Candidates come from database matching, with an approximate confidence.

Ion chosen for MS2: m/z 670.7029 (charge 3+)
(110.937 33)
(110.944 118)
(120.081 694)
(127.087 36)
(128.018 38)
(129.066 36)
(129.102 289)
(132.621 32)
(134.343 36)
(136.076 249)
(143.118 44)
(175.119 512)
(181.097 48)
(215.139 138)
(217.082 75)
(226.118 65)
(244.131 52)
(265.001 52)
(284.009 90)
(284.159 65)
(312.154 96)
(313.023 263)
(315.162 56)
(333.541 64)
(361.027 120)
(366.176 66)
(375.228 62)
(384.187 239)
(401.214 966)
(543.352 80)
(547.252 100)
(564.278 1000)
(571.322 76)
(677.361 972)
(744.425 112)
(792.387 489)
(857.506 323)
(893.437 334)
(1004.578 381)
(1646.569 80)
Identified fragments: imm F at 120.081; imm Y at 136.076; y1 at 175.119; internal-TL at 215.139; internal-TD at 217.082; y3-NH3 at 384.187; y3 at 401.214; b5 at 543.352; y4-NH3 at 547.252; y4 at 564.278; y5 at 677.361; b7 at 744.425; y6 at 792.387; b8 at 857.506; y7 at 893.437; b9 at 1004.578
First choice: KSTLINSLFLTDLYPER (0.99)
Modifications: none; Chemical formula: C92H148N22O28; Monoisotopic mass: 2009.0833 Da; Precursor error: +1.8 ppm; Share of listed intensity explained: 78%; Protein: Septin-2 (SEPTIN2, Q15019); Protein's organism: Homo sapiens; Order not shown by the fragments: K1-I5, N6-S7, P15-E16

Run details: Sample origin: Homo sapiens. Peptide fragmentation: HCD.